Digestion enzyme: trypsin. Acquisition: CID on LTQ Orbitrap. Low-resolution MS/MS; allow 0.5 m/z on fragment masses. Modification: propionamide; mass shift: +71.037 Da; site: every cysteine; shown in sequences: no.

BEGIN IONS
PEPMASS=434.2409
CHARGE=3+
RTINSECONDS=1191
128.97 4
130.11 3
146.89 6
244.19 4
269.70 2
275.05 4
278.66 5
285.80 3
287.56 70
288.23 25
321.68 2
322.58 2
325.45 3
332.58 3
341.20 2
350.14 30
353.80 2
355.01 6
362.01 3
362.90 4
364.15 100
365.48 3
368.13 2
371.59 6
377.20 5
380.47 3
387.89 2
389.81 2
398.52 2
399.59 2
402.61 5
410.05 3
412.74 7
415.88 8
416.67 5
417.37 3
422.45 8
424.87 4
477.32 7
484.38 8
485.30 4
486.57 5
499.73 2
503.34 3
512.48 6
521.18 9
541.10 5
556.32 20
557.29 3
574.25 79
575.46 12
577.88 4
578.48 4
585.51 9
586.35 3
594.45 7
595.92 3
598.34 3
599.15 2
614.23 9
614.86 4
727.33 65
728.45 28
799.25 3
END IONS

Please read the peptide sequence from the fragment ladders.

At charge 3+, a precursor m/z of 434.2409 gives a neutral mass of 1299.701 Da.

Starting from water plus a proton (19.018), the y series reads from the C-terminus:
y2 275.05: +256.03 = perhaps K/Q + K/Q
y4 477.32: +202.27 = a mass that would fit A + M, or D + S, or T + T
y5 574.25: +96.93 = P
MH+ exceeds the last y ion by 726.46, corresponding to a gap, not read here

b ions: N-terminus first, starting mass one proton (1.007):
b(n) 484.38: +483.37 = a gap, not read here
b(n) 598.34: +113.96 = perhaps N, or G + G
b(n) 727.33: +128.99 = E

Reading, N- to C-terminus: <483.37><113.96>EP<202.27><256.03> (unresolved stretches are given as masses).

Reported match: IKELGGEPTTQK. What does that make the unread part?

IKEL weighs 483.306, for the gap of 483.37.
GG weighs 114.043, for the gap of 113.96.
TT weighs 202.095, for the gap of 202.27.
QK weighs 256.154, for the gap of 256.03.
Its calculated mass is 1299.703 Da, and the precursor gives 1299.701.

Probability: 0.99
Peak identities:
m/z 275.05: y2
m/z 287.56: y5++
m/z 364.15: b7++
m/z 477.32: y4
m/z 484.38: b4
m/z 521.18: y10-H2O++
m/z 556.32: y5-H2O
m/z 574.25: y5
m/z 585.51: y11-H2O++
m/z 598.34: b6
m/z 727.33: b7
m/z 728.45: b7 M+1